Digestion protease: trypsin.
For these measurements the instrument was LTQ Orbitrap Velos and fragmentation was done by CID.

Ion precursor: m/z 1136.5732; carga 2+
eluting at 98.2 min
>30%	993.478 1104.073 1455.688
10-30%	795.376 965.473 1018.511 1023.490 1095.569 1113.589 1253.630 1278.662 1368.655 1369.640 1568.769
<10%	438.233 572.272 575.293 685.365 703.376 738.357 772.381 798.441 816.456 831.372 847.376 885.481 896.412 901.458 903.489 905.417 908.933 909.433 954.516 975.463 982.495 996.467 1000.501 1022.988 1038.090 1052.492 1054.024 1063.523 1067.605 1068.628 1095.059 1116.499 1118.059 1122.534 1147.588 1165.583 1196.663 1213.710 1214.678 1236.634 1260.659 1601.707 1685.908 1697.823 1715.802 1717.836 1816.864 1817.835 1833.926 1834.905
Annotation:
438.23	y4
575.29	y5
738.36	y6
795.38	y7
993.48	y9
1253.63	y11
1368.66	y12
1455.69	y13
1568.77	y14
1715.80	y15
1816.86	y16
908.93	y16^2
965.47	y17^2
1022.99	y18^2
703.38	b6
816.46	b7
903.49	b8
1018.51	b9
1278.66	b11
975.46	y9-H2O
1122.53	y10-H2O
685.37	b6-H2O
798.44	b7-H2O
885.48	b8-H2O
954.52	b9-CH4SO
1000.50	b9-H2O
1113.59	b10-H2O
1260.66	b11-H2O
1104.07	p-CH4SO^2
909.43	y16^2 M+1
1023.49	y18^2 M+1
Peptide call: ILDLTM[+15.9949]LSDIFPTGYHGAYK as its M+1 isotope
Conf.: 0.99
Mods: oxidation on M6
Formula: C105H159N23O31S
Theoretical neutral mass: 2270.1293 Da
Share of listed intensity explained: 77%